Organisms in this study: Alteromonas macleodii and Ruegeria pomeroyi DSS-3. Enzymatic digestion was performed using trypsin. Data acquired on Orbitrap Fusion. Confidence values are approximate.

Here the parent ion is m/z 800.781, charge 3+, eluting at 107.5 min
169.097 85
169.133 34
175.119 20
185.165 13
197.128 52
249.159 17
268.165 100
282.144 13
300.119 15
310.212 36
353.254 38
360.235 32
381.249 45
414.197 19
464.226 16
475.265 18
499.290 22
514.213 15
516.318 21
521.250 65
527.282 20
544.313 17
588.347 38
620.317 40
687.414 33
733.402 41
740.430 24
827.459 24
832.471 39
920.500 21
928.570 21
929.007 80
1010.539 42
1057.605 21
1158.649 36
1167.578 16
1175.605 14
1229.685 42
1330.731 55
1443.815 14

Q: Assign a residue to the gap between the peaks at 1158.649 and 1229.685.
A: The interval measures 71.036 and matches alanine (A), residue mass 71.037.

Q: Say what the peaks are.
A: 360.235: y3 +RGK, 475.265: y4 +D, 588.347: y5 +L, 687.414: y6 +V, 1057.605: y9 +EQL, 1158.649: y10 +T, 1229.685: y11 +A, 1330.731: y12 +T, 1443.815: y13 +L, 929.007: y17++, 1010.539: y18++ +Y, 169.097: b2 +AP, 268.165: b3 +V, 381.249: b4 +I, 544.313: b5 +Y, 920.500: y17-NH3++, 353.254: a4, 516.318: a5, 169.133: int PV-CO, 197.128: int PV, 310.212: int PVI, 414.197: int PTTN, 527.282: int PTTNL

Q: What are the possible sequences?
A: APVIYPTTNLTATEQLVLDRGK
How sure: 90%
Probable co-eluting peptide: AALKDAGISPSDVDEVVLVGGMTR [z=3] - 175.119: y1, 464.226: y4, 499.290: b5, 521.250: y5, 620.317: y6, 733.402: y7, 740.430: b8, 827.459: b9, 832.471: y8, 1175.605: y11